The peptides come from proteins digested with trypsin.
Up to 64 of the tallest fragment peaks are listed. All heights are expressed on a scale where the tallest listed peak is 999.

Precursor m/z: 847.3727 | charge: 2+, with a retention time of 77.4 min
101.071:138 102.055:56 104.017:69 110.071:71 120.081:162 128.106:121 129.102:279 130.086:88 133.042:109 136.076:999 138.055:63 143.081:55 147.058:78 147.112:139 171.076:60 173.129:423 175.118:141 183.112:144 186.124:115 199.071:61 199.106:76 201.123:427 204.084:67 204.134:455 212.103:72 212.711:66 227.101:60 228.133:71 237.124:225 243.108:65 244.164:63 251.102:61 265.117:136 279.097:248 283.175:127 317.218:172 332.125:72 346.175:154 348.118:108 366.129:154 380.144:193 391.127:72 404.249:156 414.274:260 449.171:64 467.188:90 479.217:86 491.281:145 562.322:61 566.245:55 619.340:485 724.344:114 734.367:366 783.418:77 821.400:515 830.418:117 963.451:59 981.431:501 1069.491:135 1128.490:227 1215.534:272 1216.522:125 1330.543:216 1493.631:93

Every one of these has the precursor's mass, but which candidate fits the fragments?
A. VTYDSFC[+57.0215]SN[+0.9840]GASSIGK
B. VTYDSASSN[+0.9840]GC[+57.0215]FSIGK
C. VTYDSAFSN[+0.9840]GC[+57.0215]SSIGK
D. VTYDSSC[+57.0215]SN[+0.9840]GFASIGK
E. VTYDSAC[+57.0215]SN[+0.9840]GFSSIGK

Option A: VTYDSFC[+57.0215]SN[+0.9840]GASSIGK. Matches (b and y ions) = 17 for A, 11 for B, 12 for C, 11 for D and 12 for E.

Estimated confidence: 99%
Labelled peaks: y1 at 147.112; y2 at 204.134; y3 at 317.218; y4 at 404.249; y5 at 491.281; y6 at 562.322; y7 at 619.340; y8 at 734.367; y9 at 821.400; y10 at 981.431; y11 at 1128.490; y12 at 1215.534; y13 at 1330.543; y14 at 1493.631; b2 at 201.123; b4 at 479.217; b5 at 566.245; y1-H2O at 129.102; y1-NH3 at 130.086; y2-H2O at 186.124; b2-H2O at 183.112; b3-H2O at 346.175; a2 at 173.129; internal TY-CO at 237.124; internal YD-CO at 251.102; internal TY at 265.117; internal YD at 279.097; internal YDS-H2O at 348.118; internal YDS at 366.129; internal TYD at 380.144; Imm-F at 120.081; Imm-C(cam) at 133.042; Imm-Y at 136.076